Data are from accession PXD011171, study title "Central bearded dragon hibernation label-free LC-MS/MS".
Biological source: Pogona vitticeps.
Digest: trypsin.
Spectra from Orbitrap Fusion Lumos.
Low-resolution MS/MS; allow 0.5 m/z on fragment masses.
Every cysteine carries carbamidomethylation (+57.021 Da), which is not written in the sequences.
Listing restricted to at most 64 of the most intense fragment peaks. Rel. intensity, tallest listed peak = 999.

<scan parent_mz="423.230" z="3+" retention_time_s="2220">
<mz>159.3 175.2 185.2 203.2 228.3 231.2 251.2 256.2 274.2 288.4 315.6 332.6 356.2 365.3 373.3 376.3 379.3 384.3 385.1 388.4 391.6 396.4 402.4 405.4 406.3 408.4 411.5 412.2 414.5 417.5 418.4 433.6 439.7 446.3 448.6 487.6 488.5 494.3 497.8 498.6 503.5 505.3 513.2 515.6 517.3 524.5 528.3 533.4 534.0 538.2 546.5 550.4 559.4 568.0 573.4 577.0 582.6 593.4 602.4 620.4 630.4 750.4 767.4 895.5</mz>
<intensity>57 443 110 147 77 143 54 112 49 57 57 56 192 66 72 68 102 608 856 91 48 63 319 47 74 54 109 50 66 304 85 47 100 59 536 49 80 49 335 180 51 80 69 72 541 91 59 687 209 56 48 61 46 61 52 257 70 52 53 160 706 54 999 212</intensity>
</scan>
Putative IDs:
- TSSKPHLDNIR (favoured, 80%)
- RQSEEHLGALK (outside chance, 15%)
Another sequence also explains some of the peaks.
Observed mass: 1266.668 Da
Fragment matches (first sequence): 175.2 y1 | 402.4 y3 | 517.3 y4 | 630.4 y5 | 315.6 y5++ | 767.4 y6 | 750.4 y6-NH3 | 620.4 b6-H2O | 384.3 y6++ or y3-H2O | 417.5 precursor-H2O+++